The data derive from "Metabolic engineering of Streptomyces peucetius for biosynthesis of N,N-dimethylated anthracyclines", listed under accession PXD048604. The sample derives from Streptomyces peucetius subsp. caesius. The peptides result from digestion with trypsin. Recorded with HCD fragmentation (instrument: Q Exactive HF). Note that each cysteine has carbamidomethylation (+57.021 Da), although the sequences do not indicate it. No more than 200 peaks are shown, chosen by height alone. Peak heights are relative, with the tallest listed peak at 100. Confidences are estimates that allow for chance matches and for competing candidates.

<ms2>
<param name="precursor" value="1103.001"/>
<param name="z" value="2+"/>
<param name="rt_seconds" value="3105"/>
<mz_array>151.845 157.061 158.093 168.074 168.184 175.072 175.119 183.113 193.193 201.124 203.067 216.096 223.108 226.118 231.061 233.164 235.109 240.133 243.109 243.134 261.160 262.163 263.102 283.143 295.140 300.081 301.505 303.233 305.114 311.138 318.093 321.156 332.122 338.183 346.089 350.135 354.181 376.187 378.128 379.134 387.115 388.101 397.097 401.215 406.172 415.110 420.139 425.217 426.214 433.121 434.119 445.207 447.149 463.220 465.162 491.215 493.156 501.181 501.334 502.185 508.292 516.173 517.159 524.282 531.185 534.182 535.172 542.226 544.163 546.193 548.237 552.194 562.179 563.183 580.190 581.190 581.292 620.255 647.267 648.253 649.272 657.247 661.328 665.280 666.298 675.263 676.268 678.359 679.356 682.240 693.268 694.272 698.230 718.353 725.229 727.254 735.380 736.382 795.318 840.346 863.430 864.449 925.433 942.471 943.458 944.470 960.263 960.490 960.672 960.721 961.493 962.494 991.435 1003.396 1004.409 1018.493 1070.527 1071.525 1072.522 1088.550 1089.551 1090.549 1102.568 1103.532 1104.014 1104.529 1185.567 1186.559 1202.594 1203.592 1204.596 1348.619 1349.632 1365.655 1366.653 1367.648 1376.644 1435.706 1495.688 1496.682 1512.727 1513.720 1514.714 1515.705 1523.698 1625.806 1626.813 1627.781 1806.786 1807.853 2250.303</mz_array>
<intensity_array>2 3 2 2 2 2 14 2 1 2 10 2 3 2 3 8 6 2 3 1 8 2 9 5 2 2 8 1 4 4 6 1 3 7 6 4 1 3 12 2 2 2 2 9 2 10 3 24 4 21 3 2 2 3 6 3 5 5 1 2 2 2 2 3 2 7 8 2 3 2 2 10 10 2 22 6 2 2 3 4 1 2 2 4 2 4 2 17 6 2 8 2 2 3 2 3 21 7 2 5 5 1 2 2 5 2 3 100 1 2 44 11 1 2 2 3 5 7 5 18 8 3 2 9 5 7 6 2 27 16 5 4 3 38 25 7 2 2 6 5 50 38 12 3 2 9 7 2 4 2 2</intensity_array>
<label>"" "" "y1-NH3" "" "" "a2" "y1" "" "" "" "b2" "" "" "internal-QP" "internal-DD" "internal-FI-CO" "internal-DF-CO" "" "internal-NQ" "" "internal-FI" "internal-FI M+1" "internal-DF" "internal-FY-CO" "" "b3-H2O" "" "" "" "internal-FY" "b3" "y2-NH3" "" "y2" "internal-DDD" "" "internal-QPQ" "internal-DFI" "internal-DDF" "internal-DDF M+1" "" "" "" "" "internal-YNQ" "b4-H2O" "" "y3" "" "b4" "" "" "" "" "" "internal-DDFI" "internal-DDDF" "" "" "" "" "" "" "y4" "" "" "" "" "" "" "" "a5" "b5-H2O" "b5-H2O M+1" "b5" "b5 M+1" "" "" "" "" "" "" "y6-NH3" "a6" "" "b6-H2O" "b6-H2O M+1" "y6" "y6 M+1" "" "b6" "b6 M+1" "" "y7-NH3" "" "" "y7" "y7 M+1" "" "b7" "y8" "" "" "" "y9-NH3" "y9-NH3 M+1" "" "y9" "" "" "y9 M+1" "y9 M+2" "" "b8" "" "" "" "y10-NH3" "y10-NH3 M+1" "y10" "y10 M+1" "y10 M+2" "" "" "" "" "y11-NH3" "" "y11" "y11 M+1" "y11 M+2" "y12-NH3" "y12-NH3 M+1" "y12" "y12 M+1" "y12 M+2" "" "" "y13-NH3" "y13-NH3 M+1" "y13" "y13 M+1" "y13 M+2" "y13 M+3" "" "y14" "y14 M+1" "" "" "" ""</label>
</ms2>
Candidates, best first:
1) SDDDFIFYNQPQGPGVSYR (0.99)
Modified residues: none; Monoisotopic mass: 2203.9811 Da; Explained intensity: 79%